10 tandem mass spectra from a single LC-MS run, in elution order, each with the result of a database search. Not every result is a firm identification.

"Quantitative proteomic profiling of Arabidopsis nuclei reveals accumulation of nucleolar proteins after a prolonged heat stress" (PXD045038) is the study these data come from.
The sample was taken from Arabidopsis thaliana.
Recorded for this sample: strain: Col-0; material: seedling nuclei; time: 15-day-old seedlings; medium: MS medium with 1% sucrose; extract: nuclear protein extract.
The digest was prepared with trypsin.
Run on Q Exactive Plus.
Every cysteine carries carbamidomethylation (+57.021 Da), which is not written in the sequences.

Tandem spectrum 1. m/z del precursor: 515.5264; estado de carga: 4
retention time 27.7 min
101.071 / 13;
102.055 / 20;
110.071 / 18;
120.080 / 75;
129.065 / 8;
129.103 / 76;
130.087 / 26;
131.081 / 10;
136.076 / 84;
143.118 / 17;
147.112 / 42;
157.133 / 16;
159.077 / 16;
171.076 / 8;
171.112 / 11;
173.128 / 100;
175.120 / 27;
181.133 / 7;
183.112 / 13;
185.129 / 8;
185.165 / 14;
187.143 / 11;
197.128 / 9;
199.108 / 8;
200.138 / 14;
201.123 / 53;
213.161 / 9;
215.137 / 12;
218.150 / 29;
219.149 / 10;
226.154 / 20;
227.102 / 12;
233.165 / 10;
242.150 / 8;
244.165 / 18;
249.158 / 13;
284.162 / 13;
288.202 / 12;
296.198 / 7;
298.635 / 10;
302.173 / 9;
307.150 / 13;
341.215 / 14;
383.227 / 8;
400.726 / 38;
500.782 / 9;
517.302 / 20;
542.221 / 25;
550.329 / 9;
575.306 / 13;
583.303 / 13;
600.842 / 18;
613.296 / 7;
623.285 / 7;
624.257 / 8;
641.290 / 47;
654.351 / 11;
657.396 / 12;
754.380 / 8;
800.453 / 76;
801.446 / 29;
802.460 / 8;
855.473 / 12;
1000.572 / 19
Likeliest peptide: unidentified
Measured neutral mass: 2058.076 Da

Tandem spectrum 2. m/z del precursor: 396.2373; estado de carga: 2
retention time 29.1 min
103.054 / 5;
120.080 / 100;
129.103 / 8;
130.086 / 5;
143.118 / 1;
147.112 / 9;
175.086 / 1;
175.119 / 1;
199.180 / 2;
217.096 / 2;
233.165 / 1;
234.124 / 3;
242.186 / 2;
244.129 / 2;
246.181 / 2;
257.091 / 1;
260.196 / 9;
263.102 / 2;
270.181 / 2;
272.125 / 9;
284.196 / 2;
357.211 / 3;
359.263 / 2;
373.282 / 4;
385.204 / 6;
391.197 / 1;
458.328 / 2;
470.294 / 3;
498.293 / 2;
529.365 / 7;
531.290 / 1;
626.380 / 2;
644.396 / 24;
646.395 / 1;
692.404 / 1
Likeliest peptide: VDGLLFK
Estimated confidence: uncertain, 60%
Alternatives: VGFEIVK, outside chance, 10%
Another sequence also explains some of the peaks.
Measured neutral mass: 790.460 Da
Assignments for the leading candidate:
m/z 147.112: y1
m/z 692.404: y6
m/z 272.125: b3
m/z 385.204: b4
m/z 498.293: b5
m/z 129.103: y1-18
m/z 130.086: y1-17
m/z 244.129: a3
m/z 284.196: internal GLL
m/z 120.080: F immonium

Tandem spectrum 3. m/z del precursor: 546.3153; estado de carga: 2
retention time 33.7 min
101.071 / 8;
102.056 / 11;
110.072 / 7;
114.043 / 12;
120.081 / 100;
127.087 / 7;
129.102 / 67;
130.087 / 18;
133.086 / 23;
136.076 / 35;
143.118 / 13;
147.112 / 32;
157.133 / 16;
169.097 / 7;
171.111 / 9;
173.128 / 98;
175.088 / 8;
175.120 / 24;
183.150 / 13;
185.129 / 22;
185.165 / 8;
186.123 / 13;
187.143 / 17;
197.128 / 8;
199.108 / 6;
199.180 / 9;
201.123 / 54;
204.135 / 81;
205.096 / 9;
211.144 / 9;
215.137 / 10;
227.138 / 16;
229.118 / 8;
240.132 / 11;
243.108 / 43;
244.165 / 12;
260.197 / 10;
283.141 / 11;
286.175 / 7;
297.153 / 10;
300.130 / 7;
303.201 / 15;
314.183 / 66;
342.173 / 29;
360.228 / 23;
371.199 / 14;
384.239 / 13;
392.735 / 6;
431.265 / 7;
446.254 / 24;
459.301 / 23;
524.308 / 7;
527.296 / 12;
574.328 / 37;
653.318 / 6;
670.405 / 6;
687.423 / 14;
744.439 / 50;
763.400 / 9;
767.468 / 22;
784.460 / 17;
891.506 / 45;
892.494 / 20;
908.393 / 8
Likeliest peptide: SLFGLDVGRK
Estimated confidence: probable, 95%
Measured neutral mass: 1090.616 Da
Assignments:
m/z 147.112: y1
m/z 459.301: y4
m/z 574.328: y5
m/z 687.423: y6
m/z 744.439: y7
m/z 891.506: y8
m/z 446.254: y8^2
m/z 201.123: b2
m/z 129.102: y1-18
m/z 130.087: y1-17
m/z 173.128: a2
m/z 431.265: internal LFGL
m/z 120.081: F immonium

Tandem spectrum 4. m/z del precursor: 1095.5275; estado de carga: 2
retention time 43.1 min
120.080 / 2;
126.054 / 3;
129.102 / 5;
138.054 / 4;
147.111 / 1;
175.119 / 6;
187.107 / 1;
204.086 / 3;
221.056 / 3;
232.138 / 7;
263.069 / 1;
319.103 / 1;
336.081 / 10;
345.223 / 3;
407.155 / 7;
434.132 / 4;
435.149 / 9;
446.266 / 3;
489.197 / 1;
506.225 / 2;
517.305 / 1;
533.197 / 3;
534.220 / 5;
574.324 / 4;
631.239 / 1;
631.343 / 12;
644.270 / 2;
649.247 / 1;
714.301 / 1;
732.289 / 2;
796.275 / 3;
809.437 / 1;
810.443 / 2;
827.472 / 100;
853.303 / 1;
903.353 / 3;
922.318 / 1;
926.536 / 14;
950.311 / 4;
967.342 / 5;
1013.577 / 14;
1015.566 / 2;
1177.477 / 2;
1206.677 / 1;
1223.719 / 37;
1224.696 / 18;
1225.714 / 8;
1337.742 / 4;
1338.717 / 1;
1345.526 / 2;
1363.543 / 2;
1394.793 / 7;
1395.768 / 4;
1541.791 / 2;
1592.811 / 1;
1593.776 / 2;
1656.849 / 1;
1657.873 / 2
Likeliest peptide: none found
Measured neutral mass: 2189.040 Da

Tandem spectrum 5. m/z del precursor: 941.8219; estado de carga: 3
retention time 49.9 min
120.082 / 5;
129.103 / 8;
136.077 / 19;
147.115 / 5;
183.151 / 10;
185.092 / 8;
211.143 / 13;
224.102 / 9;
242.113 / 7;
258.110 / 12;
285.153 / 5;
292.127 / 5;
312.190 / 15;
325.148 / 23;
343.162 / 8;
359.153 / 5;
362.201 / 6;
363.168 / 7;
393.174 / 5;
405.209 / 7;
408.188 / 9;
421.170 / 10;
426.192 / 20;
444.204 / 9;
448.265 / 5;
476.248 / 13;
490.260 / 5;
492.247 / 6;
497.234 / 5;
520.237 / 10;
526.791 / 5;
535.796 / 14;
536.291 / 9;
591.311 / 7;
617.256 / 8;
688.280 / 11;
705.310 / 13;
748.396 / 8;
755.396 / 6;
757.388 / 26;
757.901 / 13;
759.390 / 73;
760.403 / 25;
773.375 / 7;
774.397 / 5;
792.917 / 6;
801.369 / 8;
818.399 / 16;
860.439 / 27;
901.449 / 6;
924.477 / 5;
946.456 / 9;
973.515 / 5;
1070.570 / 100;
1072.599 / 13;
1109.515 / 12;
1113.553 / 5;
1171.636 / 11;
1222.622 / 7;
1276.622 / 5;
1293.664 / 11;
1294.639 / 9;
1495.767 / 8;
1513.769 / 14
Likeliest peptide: none found
Measured neutral mass: 2822.444 Da

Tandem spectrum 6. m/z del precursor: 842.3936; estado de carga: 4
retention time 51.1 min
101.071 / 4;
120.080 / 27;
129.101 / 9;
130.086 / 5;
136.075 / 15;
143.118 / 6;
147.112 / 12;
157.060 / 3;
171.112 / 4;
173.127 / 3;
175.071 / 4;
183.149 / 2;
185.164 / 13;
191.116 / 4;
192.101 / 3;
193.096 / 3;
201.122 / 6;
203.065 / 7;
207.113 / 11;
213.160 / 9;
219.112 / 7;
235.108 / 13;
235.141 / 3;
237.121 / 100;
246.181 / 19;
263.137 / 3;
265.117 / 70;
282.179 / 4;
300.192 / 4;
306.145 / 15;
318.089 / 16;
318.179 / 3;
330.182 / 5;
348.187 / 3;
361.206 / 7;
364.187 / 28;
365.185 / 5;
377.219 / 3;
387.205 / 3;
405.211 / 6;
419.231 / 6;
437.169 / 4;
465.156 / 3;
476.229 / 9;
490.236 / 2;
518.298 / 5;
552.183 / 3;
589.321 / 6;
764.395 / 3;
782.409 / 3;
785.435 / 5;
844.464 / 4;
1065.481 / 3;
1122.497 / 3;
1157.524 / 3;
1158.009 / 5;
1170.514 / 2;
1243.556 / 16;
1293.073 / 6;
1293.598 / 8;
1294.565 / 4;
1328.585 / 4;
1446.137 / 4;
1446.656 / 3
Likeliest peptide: unidentified
Measured neutral mass: 3365.545 Da

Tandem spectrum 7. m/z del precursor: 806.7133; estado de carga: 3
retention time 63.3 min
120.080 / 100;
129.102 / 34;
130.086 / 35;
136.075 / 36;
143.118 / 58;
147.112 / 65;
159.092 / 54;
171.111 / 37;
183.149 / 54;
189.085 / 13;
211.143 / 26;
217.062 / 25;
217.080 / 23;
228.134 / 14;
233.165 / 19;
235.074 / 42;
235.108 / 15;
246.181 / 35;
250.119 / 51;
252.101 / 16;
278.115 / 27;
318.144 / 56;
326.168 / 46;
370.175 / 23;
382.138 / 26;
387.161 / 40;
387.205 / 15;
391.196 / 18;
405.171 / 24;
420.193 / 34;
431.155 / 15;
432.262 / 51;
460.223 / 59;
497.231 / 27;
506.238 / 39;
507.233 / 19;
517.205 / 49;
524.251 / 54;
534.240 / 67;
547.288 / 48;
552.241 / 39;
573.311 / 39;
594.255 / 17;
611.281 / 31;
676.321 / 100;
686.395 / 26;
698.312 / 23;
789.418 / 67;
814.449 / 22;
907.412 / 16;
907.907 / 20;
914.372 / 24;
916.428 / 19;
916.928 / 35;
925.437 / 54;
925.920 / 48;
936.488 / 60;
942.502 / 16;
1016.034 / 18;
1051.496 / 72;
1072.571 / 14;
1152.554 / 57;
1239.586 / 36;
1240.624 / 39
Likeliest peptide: no confident match
Measured neutral mass: 2417.118 Da

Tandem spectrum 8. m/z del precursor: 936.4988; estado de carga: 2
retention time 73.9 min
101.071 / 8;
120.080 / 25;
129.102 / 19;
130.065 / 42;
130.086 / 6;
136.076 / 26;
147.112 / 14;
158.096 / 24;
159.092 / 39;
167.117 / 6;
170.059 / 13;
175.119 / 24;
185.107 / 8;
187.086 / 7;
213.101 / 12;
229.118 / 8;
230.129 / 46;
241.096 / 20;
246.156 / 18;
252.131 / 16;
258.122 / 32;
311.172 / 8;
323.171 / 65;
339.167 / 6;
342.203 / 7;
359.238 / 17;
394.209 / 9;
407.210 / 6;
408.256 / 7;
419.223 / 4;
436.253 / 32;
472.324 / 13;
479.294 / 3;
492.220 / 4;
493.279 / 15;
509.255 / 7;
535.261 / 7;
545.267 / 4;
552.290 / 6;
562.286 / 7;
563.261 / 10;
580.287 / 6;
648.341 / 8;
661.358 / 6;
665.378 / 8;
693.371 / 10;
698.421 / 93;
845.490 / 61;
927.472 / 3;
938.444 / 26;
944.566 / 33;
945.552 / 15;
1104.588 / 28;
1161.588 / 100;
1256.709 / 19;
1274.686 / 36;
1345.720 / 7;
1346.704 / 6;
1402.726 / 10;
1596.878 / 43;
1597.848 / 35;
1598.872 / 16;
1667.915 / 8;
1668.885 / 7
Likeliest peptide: none found
Measured neutral mass: 1870.983 Da

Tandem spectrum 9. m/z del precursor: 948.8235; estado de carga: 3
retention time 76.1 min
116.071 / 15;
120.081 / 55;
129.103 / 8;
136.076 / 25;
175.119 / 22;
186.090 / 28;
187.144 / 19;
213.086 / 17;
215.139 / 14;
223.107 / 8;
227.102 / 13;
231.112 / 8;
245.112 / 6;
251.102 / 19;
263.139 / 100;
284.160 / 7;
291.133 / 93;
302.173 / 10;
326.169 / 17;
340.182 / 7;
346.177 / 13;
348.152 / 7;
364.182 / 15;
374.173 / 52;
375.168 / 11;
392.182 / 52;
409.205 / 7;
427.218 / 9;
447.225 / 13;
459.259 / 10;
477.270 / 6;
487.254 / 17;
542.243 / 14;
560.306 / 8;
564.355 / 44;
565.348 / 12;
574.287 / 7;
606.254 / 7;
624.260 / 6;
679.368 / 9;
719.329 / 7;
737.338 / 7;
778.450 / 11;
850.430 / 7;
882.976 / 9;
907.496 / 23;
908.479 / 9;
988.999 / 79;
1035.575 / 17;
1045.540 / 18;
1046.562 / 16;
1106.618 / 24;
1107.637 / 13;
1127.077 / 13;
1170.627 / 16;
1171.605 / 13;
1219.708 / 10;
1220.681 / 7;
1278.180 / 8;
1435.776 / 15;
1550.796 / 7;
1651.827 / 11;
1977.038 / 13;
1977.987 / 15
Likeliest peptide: unidentified
Measured neutral mass: 2843.449 Da

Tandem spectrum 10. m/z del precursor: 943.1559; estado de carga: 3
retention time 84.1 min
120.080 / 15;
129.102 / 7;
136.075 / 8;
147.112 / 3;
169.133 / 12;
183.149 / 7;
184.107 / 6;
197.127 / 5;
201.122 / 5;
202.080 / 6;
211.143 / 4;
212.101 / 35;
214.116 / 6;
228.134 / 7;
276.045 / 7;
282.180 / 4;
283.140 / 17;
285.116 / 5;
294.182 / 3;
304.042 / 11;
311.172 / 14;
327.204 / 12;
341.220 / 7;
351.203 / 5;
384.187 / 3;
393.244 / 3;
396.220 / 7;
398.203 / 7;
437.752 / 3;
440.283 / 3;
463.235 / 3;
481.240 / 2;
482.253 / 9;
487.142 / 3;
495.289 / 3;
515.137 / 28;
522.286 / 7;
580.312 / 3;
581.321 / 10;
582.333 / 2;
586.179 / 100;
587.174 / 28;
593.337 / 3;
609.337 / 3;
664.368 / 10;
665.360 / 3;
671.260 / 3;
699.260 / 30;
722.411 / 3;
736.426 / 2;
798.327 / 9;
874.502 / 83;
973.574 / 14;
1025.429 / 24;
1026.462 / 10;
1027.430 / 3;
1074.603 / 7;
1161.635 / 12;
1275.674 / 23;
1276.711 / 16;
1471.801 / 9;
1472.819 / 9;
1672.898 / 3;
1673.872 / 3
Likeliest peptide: unassigned
Measured neutral mass: 2826.446 Da